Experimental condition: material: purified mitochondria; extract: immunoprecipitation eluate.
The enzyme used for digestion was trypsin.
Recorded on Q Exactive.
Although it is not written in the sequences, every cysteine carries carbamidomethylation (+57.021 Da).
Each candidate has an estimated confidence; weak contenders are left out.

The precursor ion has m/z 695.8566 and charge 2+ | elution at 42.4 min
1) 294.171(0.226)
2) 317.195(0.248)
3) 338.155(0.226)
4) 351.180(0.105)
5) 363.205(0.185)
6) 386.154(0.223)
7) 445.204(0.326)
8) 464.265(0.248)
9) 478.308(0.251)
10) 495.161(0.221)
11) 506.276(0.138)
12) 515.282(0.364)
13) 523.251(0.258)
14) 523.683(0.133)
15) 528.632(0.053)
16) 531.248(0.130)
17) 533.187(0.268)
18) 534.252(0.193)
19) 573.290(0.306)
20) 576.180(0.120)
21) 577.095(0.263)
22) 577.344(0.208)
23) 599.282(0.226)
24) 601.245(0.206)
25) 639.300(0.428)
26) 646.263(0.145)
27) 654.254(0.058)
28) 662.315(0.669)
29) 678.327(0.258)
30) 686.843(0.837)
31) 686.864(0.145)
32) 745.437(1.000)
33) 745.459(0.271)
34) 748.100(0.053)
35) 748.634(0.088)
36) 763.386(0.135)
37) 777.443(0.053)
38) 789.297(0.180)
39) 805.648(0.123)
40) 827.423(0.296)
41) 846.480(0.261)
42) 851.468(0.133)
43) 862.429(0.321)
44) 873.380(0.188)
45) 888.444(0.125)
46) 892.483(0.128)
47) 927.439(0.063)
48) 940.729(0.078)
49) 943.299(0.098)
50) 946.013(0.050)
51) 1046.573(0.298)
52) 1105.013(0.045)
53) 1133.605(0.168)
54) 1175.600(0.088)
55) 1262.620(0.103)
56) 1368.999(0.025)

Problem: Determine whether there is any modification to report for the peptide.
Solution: Nope.

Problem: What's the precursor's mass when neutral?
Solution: By the relation M = (m/z − 1.00728) × 2, M is 1389.699 Da.

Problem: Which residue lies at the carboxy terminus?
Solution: The residue is arginine (R).

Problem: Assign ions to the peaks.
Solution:
y3: 317.195
y4: 464.265
y10-H2O 2+: 515.282
y11-NH3 2+: 573.290
y5: 577.344
y12 2+: 639.300
b6: 646.263
precursor-H2O 2+: 686.843
y7: 745.437
y8: 846.480
b9: 927.439

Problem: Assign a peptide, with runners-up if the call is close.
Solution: LDDSNTPALFAAR
Estimated probability: 0.99